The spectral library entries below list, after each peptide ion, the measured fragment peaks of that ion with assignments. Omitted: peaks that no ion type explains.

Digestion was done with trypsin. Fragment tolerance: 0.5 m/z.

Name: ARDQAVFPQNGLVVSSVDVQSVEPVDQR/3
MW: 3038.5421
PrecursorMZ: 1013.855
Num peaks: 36
303.10 75 y2
418.32 51 y3
614.34 749 y5
615.41 92 y5 M+1
641.41 147 b6
699.11 47 b13²⁺
739.52 45 b14-H2O²⁺
743.42 619 y6
744.41 138 y6 M+1
748.82 97 b14²⁺
788.46 387 b7
789.49 90 b7 M+1
842.50 196 y7
843.57 51 y7 M+1
876.34 140 b17-H2O²⁺ or b17-NH3²⁺
929.54 400 y8
930.49 127 y8 M+1
942.72 101 b18²⁺
1040.65 138 y9-NH3
1047.41 120 b20-H2O²⁺ or b20-NH3²⁺
1056.37 210 b20²⁺
1057.59 276 y9
1058.48 66 y9 M+1
1099.88 122 b21²⁺
1126.59 129 y21²⁺
1149.50 516 b22²⁺
1156.78 86 y10
1200.50 140 y22²⁺
1205.01 130 b23-H2O²⁺ or b23-NH3²⁺
1213.93 999 b23²⁺
1271.78 171 y11
1272.79 72 y11 M+1
1312.08 176 b25²⁺
1369.54 113 b26²⁺
1396.84 58 b13
1544.92 68 y14
Certainty: very high, 99%

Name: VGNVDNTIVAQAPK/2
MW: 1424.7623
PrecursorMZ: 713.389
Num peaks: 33
244.13 140 y2
271.11 126 b3
315.20 167 y3
342.28 142 a4
370.23 129 b4
443.29 100 y4
485.28 98 b5
514.33 504 y5
582.37 102 b6-NH3
599.35 91 b6
613.42 707 y6
683.28 193 b7-NH3
726.48 400 y7
795.47 106 b8-H2O
796.44 173 b8-NH3
813.40 81 b8
827.52 340 y8
828.56 50 y8 M+1
894.55 65 b9-H2O
895.52 156 b9-NH3
912.54 100 b9
923.53 69 y9-H2O
941.62 417 y9
955.50 52 a10
966.65 56 b10-NH3
983.57 66 b10
1056.64 999 y10
1057.67 54 y10 M+1
1094.67 57 b11-NH3
1111.67 141 b11
1155.70 139 y11
1165.68 67 b12-NH3
1182.67 147 b12
Certainty: very high, 99%